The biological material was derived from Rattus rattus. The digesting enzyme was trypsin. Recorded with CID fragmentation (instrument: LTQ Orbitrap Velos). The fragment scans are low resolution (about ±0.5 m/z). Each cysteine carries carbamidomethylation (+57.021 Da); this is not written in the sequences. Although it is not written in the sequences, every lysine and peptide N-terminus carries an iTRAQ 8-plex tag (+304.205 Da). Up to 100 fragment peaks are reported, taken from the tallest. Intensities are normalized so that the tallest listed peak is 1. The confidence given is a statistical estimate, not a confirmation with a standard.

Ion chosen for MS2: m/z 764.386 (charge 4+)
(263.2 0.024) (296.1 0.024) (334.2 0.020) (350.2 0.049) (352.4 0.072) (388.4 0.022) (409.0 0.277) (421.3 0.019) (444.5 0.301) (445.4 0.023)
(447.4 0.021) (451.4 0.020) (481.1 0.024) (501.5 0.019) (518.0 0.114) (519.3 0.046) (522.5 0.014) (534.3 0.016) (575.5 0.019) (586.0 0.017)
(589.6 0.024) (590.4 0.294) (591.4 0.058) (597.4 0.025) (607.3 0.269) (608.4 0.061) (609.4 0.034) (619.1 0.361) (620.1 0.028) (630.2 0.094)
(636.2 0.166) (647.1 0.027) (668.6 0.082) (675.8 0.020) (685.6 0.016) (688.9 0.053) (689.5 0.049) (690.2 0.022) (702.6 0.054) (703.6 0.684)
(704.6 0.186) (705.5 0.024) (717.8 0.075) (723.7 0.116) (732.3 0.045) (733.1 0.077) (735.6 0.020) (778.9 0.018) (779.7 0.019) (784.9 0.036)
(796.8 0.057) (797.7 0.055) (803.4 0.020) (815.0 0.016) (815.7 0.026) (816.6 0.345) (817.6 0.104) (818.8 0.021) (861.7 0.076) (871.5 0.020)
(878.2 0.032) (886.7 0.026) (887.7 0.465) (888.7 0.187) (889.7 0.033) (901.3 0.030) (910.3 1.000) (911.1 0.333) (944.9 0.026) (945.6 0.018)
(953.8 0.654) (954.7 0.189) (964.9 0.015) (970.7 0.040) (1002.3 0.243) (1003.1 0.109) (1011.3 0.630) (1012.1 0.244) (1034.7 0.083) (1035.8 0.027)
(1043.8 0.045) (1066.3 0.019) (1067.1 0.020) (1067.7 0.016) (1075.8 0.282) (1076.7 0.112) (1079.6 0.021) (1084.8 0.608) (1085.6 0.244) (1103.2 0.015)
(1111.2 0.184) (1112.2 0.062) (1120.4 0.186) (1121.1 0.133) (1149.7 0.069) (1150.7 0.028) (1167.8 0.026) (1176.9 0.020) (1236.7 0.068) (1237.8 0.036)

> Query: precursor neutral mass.
Taking the proton mass 1.00728 off the m/z and then multiplying by 4 gives 3053.515 Da.

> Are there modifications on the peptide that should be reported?
Yep: oxidation on M21 and oxidation on M22.

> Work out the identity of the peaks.
597.4 = y4, 688.9 = y11++, 861.7 = y14++, 910.3 = y15++, 607.3 = y15+++, 953.8 = y16++, 636.2 = y16+++, 1011.3 = y17++, 1084.8 = y18++, 1120.4 = y19++, 519.3 = b2, 590.4 = b3, 703.6 = b4, 816.6 = b5, 409.0 = b5++, 887.7 = b6, 444.5 = b6++, 1034.7 = b7, 518.0 = b7++, 1149.7 = b8, 1236.7 = b9, 619.1 = b9++, 1111.2 = y19-H2O++, 723.7 = y18+++ or y12-H2O++, 591.4 = b3 isotope, 704.6 = b4 isotope, 817.6 = b5 isotope, 1035.8 = b7 isotope, 1150.7 = b8 isotope, 1237.8 = b9 isotope

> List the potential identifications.
TLALLAFDSPEESPFGDLLHM[+15.9949]M[+15.9949]QR [confident]

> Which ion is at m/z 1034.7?
m/z 1034.7 is labelled b7, which refers to the first 7 residues (TLALLAF), charge 1+.

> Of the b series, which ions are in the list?
b2, b3, b4, b5, b6, b7, b8 and b9.